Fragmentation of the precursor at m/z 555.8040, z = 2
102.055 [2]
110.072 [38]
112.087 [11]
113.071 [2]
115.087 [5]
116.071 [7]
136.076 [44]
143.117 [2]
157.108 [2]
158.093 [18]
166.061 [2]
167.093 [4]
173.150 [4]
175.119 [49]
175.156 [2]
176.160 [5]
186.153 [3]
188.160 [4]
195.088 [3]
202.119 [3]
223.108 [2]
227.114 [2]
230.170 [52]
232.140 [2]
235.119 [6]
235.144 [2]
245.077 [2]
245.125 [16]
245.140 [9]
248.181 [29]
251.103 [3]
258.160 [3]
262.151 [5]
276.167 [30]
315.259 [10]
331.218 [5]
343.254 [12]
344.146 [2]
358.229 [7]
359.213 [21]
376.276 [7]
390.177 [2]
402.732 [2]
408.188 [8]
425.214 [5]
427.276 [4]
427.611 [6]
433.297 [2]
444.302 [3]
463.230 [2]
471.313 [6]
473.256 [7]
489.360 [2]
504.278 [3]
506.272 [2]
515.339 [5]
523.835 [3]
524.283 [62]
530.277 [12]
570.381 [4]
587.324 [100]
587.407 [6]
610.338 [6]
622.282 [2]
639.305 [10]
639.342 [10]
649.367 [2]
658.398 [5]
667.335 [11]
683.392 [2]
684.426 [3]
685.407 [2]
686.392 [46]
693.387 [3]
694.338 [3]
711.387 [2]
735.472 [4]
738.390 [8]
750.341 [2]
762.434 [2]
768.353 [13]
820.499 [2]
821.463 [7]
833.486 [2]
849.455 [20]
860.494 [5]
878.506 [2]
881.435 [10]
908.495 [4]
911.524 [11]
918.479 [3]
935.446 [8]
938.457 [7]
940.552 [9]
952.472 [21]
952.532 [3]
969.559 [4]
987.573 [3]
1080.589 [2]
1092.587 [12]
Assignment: [+229.1629]-LEDVYSR [near certain]
Monoisotopic mass: 1109.5920 Da
Error: +1.3 ppm
Matched intensity: 54%
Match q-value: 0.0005
Identified fragments: 587.324 [b3]; 524.283 [y4]; 230.170 [cleaved tag]; 175.119 [y1]; 686.392 [b4]; 136.076 [imm(Y)]; 849.455 [b5]; 158.093 [y1-NH3]; 245.125 [y2-NH3]; 768.353 [y6]; 343.254 [b1]; 112.087 [imm(R-NH3)]; 639.305 [y5]; 315.259 [a1]; 408.188 [y3-NH3]; 821.463 [a5]; 262.151 [y2]; 658.398 [a4]; 425.214 [y3]; 444.302 [a2]; 251.103 [int. YS]; 918.479 [b6-H2O]; 506.272 [y4-H2O]; 344.146 [int. EDV]; 245.077 [int. ED]; 622.282 [y5-NH3]; 750.341 [y6-H2O]; 157.108 [y1-H2O]; 102.055 [imm(E)]; 223.108 [int. YS-CO]

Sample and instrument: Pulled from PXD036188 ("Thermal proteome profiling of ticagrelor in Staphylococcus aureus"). The sample originates from Staphylococcus aureus. Conditions of this sample: tmt mix: ticagrelor doses and temperatures (2D thermal proteome profiling). The digestion used trypsin. Mass spectrometer: Q Exactive.